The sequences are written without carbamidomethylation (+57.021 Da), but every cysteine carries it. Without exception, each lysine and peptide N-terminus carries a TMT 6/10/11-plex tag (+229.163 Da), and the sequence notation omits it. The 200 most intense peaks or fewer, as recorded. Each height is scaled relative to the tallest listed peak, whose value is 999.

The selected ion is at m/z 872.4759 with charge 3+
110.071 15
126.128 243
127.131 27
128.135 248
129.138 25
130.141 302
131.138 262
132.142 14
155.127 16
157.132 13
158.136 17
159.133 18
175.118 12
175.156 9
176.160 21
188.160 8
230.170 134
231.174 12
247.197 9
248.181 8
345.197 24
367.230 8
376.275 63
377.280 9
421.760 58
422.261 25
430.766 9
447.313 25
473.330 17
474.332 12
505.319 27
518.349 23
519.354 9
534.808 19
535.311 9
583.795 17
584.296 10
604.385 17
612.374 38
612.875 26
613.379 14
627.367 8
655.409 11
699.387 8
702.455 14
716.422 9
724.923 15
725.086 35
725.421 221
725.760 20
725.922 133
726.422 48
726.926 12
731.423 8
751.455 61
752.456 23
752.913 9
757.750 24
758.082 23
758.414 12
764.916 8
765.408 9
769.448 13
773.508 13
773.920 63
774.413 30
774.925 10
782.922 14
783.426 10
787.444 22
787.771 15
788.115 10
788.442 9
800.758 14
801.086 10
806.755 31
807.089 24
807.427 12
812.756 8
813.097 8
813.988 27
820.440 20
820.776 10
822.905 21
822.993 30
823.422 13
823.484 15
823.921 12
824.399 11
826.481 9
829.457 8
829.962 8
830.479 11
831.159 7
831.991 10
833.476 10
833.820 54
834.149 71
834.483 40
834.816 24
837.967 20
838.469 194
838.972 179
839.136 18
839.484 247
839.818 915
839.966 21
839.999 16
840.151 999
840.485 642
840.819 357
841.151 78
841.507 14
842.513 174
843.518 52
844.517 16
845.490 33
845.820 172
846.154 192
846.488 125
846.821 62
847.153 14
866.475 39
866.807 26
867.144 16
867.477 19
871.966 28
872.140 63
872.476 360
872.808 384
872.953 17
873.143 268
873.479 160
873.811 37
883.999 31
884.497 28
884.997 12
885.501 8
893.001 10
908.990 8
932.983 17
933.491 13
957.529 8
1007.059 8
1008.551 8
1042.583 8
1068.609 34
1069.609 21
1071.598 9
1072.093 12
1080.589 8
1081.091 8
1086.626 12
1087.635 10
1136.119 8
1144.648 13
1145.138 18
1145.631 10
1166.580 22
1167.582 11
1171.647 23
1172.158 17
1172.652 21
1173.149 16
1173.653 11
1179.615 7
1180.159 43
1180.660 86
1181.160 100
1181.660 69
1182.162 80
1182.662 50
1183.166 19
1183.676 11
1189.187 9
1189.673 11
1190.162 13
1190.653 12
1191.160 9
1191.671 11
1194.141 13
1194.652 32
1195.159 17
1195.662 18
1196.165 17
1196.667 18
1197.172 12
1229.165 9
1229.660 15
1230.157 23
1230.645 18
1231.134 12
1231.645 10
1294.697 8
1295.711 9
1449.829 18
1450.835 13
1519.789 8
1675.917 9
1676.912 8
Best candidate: DKAS(ph)PEPEKDFVEK (very strong, 99%)
Share of listed intensity explained: 69%
Bonds covered: 10 of 13
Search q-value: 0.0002
From protein: Protein kinase C binding protein 1 (Zmynd8, Q80Y82)
Residues: 691-704
Taxon: Mus musculus
Order not fixed by the main ion series: A3-S4, P5-E6, P7-E8
Labelled peaks: y1 at 376.275, y2 at 505.319, y3 at 604.385, y4 at 751.455, y5 at 866.475, y6^2 at 612.374, y8 at 1449.829, y8^2 at 725.421, y10 at 1675.917, y10^2 at 838.469, y13^2 at 1136.119, y13^3 at 757.750, b1 at 345.197, b2 at 702.455, b6 at 1166.580, b6^2 at 583.795, b10^2 at 932.983, y8-18^2 at 716.422, y10-18^2 at 829.457, b4-98 at 842.513, b4-98^2 at 421.760, b6-98 at 1068.609, b6-98^2 at 534.808, b8-98 at 1294.697, b9-98^2 at 826.481, b10-98^2 at 883.999, b11-98^2 at 957.529, b12-98^2 at 1007.059, precursor-98^3 at 839.818, precursor^3 at 872.476, int(PEKD) at 699.387, tag ion at 230.170, reporter ion at 126.128, reporter ion at 127.131, reporter ion at 128.135, reporter ion at 129.138, reporter ion at 130.141, reporter ion at 131.138, reporter ion M+1 at 132.142, tag ion M+1 at 231.174, y1 M+1 at 377.280, b4-98^2 M+1 at 422.261, b6-98^2 M+1 at 535.311, b6^2 M+1 at 584.296, y6^2 M+1 at 612.875, y6^2 M+2 at 613.379, y8^2 M+1 at 725.922, y8^2 M+2 at 726.422, y8^2 M+3 at 726.926, y4 M+1 at 752.456, y13^3 M+1 at 758.082, y13^3 M+2 at 758.414, y10-18^2 M+1 at 829.962, y10^2 M+1 at 838.972, precursor-98^3 M+1 at 840.151, precursor-98^3 M+2 at 840.485, precursor-98^3 M+3 at 840.819, b4-98 M+1 at 843.518, b4-98 M+2 at 844.517, y5 M+1 at 867.477, precursor^3 M+1 at 872.808, precursor^3 M+2 at 873.143, precursor^3 M+3 at 873.479, b10-98^2 M+1 at 884.497, b10-98^2 M+2 at 884.997, b10-98^2 M+3 at 885.501, b10^2 M+1 at 933.491, b6-98 M+1 at 1069.609, b6 M+1 at 1167.582, b8-98 M+1 at 1295.711, y8 M+1 at 1450.835, y10 M+1 at 1676.912

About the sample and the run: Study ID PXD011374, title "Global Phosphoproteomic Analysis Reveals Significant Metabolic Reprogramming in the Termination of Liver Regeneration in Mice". Species: Mus musculus. The sample: material: liver; extract: phosphopeptides (IMAC enrichment). The protease used was trypsin. The peptide ions were fragmented by HCD; the mass spectrometer was Q Exactive Plus.